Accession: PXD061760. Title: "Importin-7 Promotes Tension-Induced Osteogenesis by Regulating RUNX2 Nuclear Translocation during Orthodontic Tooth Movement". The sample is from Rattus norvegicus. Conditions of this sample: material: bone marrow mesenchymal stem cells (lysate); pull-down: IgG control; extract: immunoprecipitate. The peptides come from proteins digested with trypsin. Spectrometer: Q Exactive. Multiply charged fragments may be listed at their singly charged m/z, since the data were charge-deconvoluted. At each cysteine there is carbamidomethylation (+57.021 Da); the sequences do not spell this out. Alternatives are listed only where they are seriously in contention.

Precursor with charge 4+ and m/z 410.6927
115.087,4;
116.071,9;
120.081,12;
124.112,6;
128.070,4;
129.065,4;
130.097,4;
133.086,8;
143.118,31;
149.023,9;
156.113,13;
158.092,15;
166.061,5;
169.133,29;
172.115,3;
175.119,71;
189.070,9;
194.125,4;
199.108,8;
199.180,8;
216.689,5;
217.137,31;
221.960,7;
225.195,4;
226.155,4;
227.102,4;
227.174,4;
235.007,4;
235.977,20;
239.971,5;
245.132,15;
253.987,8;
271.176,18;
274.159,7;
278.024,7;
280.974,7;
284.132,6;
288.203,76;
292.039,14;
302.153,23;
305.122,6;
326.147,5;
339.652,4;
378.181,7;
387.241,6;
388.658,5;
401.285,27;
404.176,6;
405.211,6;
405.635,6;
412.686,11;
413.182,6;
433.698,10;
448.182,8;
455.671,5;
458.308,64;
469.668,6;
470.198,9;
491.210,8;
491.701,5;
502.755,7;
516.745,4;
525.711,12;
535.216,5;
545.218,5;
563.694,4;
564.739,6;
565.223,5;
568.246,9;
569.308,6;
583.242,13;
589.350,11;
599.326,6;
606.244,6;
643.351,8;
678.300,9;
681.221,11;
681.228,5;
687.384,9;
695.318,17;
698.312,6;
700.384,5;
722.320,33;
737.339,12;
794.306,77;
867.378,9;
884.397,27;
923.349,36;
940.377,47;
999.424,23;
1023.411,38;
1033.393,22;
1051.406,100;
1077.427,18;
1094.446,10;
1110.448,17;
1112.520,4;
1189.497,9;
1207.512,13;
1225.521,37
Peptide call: IMGIPEDEQMGLLR plus a calcium ion in place of two protons (+37.947 Da), site not determined (prob. 90%)
Source protein: Myosin-9 (Myh9, Q62812)
Position in protein: 328-341
Fragment matches:
  175.119 y1
  288.203 y2
  401.285 y3
  458.308 y4
  589.350 y5
  884.397 y7
  999.424 y8
  564.739 y9(2+)
  1225.521 y10
  698.312 y12(2+)
  245.132 b2
  302.153 b3
  923.349 b8
  1051.406 b9
  158.092 y1-NH3
  271.176 y2-NH3
  700.384 y6-NH3
  867.378 y7-NH3
  433.698 y7-H2O(2+)
  491.210 y8-H2O(2+)
  491.701 y8-NH3(2+)
  1110.448 y9-H2O
  1207.512 y10-H2O
  1033.393 b9-H2O
  217.137 a2
  274.159 a3
  1023.411 a9
  189.070 internal MG
  199.108 internal PE-CO
  199.180 internal LL-CO
  227.102 internal PE
  227.174 internal LL